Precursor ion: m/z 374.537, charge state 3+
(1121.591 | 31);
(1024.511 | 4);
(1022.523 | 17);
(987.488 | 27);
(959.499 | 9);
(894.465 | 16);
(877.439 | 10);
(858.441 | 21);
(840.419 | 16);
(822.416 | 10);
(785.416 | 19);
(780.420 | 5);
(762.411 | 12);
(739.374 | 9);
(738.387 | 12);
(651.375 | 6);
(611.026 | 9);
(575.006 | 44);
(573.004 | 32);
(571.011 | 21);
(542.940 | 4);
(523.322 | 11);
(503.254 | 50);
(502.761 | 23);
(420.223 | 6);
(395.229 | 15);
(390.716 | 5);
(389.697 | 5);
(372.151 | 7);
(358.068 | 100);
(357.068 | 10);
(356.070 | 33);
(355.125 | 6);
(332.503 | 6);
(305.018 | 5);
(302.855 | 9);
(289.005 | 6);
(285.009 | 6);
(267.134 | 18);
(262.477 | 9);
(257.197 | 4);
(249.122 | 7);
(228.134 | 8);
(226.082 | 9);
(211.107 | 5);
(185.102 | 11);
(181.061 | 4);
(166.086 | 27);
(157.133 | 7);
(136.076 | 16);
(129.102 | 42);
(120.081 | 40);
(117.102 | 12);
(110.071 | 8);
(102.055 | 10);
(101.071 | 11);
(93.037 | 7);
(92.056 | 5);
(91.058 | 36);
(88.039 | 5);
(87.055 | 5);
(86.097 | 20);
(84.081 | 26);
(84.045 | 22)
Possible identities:
#1 VQNEQKKTF 0.99
Formula: C49H80N14O16
Cleavages seen: 8 of 8
Measured neutral mass: 1120.589 Da
Interpreted peaks:
mz,ion
503.25,y8-NH3++
120.08,imm(F)
1121.59,p
166.09,y1
84.08,imm(K-NH3)
502.76,y8-H2O++
84.05,imm(E-H2O)
267.13,y2
1022.52,y8
894.47,y7
395.23,y3
762.41,y6-H2O
101.07,imm(Q)
523.32,y4
877.44,y7-NH3
102.06,imm(E)
228.13,b2
372.15,int QNE
249.12,y2-H2O
651.38,y5
780.42,y6
390.72,y6++
87.06,imm(N)
211.11,b2-NH3

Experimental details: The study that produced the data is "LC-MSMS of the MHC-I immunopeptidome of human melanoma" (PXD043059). In terms of species, the sample is from Homo sapiens. The samples were not digested with a protease. Spectra from orbitrap.